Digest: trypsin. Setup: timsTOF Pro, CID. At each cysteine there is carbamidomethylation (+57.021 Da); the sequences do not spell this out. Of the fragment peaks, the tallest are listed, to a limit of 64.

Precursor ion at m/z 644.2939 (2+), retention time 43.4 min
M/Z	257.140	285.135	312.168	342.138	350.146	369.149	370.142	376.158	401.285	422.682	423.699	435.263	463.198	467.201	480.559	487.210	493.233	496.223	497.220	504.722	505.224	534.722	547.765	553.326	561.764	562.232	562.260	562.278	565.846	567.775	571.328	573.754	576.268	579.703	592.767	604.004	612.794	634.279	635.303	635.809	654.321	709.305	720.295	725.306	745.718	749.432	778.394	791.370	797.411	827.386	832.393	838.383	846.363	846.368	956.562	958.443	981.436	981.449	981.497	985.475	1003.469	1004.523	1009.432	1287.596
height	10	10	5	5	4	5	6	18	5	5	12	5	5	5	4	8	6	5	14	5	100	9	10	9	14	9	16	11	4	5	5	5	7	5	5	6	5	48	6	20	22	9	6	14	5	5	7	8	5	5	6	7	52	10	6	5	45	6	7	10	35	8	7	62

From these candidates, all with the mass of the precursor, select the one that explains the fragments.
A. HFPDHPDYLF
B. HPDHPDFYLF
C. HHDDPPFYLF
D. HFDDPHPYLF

Option A. Matches (b and y ions) = 9 for A, 5 for B, 4 for C and 5 for D.

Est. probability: 99%
What each peak is:
* 257.140 = a2
* 285.135 = b2
* 493.233 = y8-H2O(2+)
* 497.220 = b4
* 505.224 = b8(2+)
* 561.764 = b9(2+)
* 562.232 = int. PDHPD
* 562.260 = b9(2+) 13C
* 634.279 = b5
* 635.303 = prec-H2O(2+)
* 654.321 = y5
* 791.370 = y6
* 846.363 = b7
* 981.436 = a8
* 1003.469 = y8
* 1009.432 = b8
* 1287.596 = prec